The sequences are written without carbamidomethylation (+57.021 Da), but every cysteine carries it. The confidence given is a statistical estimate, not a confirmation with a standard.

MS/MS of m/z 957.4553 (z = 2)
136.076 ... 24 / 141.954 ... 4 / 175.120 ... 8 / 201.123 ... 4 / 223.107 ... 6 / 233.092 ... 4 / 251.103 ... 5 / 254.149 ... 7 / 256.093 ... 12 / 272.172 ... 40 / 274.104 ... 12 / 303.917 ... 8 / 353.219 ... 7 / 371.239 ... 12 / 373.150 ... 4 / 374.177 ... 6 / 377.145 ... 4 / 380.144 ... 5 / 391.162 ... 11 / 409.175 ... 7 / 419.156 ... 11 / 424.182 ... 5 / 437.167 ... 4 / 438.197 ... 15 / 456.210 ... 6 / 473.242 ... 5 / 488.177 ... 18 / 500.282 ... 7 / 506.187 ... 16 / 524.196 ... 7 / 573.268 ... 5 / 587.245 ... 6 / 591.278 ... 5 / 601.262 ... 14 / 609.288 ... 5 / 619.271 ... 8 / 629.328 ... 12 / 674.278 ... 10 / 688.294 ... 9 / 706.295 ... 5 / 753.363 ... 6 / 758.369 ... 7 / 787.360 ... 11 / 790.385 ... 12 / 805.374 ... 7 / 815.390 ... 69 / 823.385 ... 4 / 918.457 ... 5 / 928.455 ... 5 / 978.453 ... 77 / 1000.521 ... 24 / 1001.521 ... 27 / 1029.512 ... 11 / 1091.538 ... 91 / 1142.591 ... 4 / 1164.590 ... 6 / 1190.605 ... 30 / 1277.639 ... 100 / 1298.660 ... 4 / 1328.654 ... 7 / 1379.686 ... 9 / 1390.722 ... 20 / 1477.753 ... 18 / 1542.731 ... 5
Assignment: EGSYSISVLYGEEEVPR (highly likely, 90%)
Molecular formula: C84H128N20O31; Theoretical neutral mass: 1912.9054 Da; Explained intensity: 68%; Source protein: Filamin-A (Flna, Q8BTM8); Stretches of unproven order: E1-S3
Interpreted peaks:
136.076 ... 24 = immonium Y / 141.954 ... 4 = none / 175.120 ... 8 = y(1)+ / 201.123 ... 4 = SI internal / 223.107 ... 6 = SY-CO internal / 233.092 ... 4 = SY-H2O internal / 251.103 ... 5 = SY internal / 254.149 ... 7 = none / 256.093 ... 12 = b(3)-H2O+ / 272.172 ... 40 = y(2)+ / 274.104 ... 12 = b(3)+ / 303.917 ... 8 = none / 353.219 ... 7 = none / 371.239 ... 12 = y(3)+ / 373.150 ... 4 = none / 374.177 ... 6 = none / 377.145 ... 4 = none / 380.144 ... 5 = none / 391.162 ... 11 = none / 409.175 ... 7 = a(4)+ / 419.156 ... 11 = b(4)-H2O+ / 424.182 ... 5 = none / 437.167 ... 4 = b(4)+ / 438.197 ... 15 = none / 456.210 ... 6 = none / 473.242 ... 5 = none / 488.177 ... 18 = none / 500.282 ... 7 = y(4)+ / 506.187 ... 16 = b(5)-H2O+ / 524.196 ... 7 = b(5)+ / 573.268 ... 5 = none / 587.245 ... 6 = none / 591.278 ... 5 = none / 601.262 ... 14 = none / 609.288 ... 5 = none / 619.271 ... 8 = b(6)-H2O+ / 629.328 ... 12 = y(5)+ / 674.278 ... 10 = none / 688.294 ... 9 = none / 706.295 ... 5 = none / 753.363 ... 6 = none / 758.369 ... 7 = y(6)+ / 787.360 ... 11 = none / 790.385 ... 12 = none / 805.374 ... 7 = b(8)-H2O+ / 815.390 ... 69 = y(7)+ / 823.385 ... 4 = b(8)+ / 918.457 ... 5 = b(9)-H2O+ / 928.455 ... 5 = none / 978.453 ... 77 = y(8)+ / 1000.521 ... 24 = none / 1001.521 ... 27 = none / 1029.512 ... 11 = none / 1091.538 ... 91 = y(9)+ / 1142.591 ... 4 = none / 1164.590 ... 6 = none / 1190.605 ... 30 = y(10)+ / 1277.639 ... 100 = y(11)+ / 1298.660 ... 4 = none / 1328.654 ... 7 = none / 1379.686 ... 9 = none / 1390.722 ... 20 = y(12)+ / 1477.753 ... 18 = y(13)+ / 1542.731 ... 5 = none

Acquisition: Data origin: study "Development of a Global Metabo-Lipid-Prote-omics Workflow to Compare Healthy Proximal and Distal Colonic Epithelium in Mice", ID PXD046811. The biological source of the sample is Mus musculus. Recorded for this sample: genotype: wild type; health: healthy. Proteins were proteolysed with trypsin. MS instrument: Q Exactive HF-X | fragmentation: HCD.